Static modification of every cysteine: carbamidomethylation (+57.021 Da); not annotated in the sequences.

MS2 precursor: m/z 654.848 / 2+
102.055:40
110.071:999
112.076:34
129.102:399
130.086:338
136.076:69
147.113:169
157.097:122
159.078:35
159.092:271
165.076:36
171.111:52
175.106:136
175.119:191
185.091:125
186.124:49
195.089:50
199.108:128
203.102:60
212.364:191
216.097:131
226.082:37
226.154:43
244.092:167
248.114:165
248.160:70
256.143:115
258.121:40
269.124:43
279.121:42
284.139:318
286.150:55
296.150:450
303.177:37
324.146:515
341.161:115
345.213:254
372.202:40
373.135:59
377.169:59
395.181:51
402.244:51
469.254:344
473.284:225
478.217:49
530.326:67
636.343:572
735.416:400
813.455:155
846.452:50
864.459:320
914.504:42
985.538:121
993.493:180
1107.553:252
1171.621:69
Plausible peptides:
1. HWATPWGKPTK, probability 99%
Modifications: none; Calculated mass: 1307.6775 Da; Bonds covered: 8 of 10; Precursor neutral mass: 1307.681 Da; Order not fixed by the main ion series: P5-W6, G7-K8
Assignments:
H immonium	110.071
y1-18	129.102
y1-17	130.086
y1	147.113
W immonium	159.092
TP-28 internal	171.111
GK internal	186.124
TP internal	199.108
KP internal	226.154
y2	248.160
PW-28 internal	256.143
WA internal	258.121
PW internal	284.139
a2	296.150
b2	324.146
PWG internal	341.161
y3	345.213
WGK internal	372.202
b3-18	377.169
b3	395.181
PWGK internal	469.254
b4-18	478.217
y5	530.326
y7	813.455
y8	914.504
y9	985.538
y10	1171.621
Probable second peptide in the scan: TTNEEVYAVQR (2+, m/z 655.32): y1 175.119, b2 203.102, y2 303.177, y3 402.244, y4 473.284, y5 636.343, y6 735.416, y7 864.459, y8 993.493

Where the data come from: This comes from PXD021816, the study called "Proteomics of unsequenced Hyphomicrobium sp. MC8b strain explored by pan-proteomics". Source species: Hyphomicrobium sp. MC8b. Conditions of this sample: strain: MC8b; material: cells; medium: mineral minimal medium; time: exponential phase; genome: PRJEB40967. Proteolytic enzyme: trypsin. Measurements were performed with Q Exactive HF as the instrument.